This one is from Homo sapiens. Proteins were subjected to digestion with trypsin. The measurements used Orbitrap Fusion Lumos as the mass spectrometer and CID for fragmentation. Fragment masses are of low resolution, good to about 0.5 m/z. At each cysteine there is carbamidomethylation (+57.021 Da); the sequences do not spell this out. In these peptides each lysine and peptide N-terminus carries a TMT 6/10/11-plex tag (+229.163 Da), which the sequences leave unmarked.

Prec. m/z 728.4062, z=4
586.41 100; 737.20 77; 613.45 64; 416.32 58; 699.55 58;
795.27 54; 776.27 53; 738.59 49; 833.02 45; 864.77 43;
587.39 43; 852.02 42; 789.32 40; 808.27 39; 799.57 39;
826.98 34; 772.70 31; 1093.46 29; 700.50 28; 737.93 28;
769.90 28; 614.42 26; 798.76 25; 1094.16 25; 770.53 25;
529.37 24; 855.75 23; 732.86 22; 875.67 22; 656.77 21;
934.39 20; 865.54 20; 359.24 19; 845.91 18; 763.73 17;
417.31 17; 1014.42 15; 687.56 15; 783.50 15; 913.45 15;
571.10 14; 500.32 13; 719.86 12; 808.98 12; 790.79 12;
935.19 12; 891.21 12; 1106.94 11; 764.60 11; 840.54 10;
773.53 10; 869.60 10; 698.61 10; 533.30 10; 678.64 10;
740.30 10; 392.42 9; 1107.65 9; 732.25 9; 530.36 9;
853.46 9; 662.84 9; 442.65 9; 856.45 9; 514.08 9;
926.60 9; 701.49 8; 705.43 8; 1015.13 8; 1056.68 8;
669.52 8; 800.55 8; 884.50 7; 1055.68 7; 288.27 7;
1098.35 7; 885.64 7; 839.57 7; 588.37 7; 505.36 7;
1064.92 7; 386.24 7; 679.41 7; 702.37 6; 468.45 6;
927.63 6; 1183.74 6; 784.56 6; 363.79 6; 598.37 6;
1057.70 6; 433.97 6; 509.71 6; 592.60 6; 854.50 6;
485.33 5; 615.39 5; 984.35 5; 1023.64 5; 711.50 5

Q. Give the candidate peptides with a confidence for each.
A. AAQLIGTCSQNVAAIQEQVLGLGALR [0.99]

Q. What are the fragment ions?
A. 288.27 is y2, 359.24 is y3, 416.32 is y4, 417.31 is y4 isotope, 500.32 is b3, 529.37 is y5, 530.36 is y5 isotope, 586.41 is y6, 587.39 is y6 isotope, 613.45 is b4, 614.42 is b4 isotope, 699.55 is y7, 700.50 is y7 isotope, 772.70 is b13^2, 783.50 is b6, 784.56 is b6 isotope, 808.27 is b14^2, 826.98 is y16^2, 864.77 is b15^2, 884.50 is b7, 926.60 is y9, 927.63 is y9 isotope, 934.39 is y18^2, 1014.42 is y19^2, 1055.68 is y10, 1064.92 is y20^2, 1093.46 is y21^2, 1183.74 is y11

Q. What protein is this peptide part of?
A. Hsp70-binding protein 1 (HSPBP1, Q9NZL4), residues 165 to 190.

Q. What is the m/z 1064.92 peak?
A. m/z 1064.92 = y20^2; the last 20 residues (TCSQNVAAIQEQVLGLGALR), charge 2+.

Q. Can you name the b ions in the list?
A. b3, b4, b6, b7, b13, b14 and b15.

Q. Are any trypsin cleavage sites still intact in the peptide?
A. It has none.